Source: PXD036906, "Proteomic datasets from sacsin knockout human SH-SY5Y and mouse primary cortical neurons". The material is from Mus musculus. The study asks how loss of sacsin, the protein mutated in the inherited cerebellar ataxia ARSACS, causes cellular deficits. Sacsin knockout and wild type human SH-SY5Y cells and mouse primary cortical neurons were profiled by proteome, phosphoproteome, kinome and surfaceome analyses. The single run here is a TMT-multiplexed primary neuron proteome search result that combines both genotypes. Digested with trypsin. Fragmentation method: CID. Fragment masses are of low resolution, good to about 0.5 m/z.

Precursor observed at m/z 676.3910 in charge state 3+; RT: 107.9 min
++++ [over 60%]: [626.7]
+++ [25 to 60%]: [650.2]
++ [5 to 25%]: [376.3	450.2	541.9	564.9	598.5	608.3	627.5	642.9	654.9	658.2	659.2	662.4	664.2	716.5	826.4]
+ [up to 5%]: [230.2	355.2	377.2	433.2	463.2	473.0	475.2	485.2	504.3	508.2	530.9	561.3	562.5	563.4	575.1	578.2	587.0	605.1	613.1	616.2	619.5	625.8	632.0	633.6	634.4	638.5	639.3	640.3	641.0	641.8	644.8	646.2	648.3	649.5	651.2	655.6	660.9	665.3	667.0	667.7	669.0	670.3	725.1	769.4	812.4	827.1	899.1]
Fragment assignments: y1 = 376.3, y2 = 463.2, y3 = 578.2, y5 = 812.4, y9^2 = 598.5, b8^2 = 508.2, b10^2 = 608.3, b14^2 = 826.4, b12-H2O^2 = 716.5, y1 M+1 = 377.2
Suggested sequence: [TMT6plex]-ALQAFAIALSSFDSK[TMT6plex] (confidence 90%)
Bonds covered: 6 of 14 | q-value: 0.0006 | Protein: Tubby protein (Tub, P50586) | Location: 487-501 | Species: Mus musculus | Neutral mass: 2026.151 Da